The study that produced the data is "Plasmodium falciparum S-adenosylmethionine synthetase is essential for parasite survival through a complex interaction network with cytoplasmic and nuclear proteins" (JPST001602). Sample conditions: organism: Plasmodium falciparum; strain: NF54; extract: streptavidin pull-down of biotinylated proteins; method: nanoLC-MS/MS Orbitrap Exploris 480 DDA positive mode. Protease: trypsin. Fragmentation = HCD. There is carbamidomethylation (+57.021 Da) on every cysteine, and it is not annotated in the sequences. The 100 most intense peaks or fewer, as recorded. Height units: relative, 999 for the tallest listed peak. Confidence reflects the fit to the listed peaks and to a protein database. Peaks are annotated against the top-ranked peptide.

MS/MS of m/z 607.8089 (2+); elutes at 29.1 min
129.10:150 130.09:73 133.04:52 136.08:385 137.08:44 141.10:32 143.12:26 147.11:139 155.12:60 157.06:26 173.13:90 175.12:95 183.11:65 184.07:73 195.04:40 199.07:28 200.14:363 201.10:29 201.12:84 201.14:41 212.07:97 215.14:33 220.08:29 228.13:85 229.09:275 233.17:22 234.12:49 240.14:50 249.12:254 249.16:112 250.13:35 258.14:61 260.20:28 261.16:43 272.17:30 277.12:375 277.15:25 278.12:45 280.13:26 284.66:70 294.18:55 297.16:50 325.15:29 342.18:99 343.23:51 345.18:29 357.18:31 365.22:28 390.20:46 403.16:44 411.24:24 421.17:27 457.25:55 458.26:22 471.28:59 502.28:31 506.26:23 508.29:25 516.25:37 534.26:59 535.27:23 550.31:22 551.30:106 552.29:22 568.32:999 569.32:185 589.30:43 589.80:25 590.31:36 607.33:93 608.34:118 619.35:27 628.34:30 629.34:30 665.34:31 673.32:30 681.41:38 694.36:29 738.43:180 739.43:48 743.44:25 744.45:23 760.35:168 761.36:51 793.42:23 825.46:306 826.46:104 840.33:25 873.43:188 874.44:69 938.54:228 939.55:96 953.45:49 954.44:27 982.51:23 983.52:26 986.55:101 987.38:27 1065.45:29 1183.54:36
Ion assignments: y1-18 = 129.10; y1-17 = 130.09; Y immonium = 136.08; Y immonium isotope = 137.08; y1 = 147.11; a2 = 201.10; b2-17 = 212.07; b2 = 229.09; y2-17 = 277.15; y2 = 294.18; b3-17 = 325.15; b3 = 342.18; y3 = 457.25; y5 = 673.32; y6 = 760.35; y6 isotope = 761.36; y7 = 873.43; y7 isotope = 874.44
ID: NNILSSEYFK
How sure: very strong
Modifications: none; Chemical formula: C55H83N13O18; Precursor error: +4.4 ppm; Explained intensity: 24%; Measured neutral mass: 1213.603 Da
Probable co-eluting peptide: FELSGIPPAQR (2+, m/z 607.83): y1 = 175.12; b2 = 277.12; b3 = 390.20; y5 = 568.32; y6 = 681.41; y7 = 738.43; y8 = 825.46; y9 = 938.54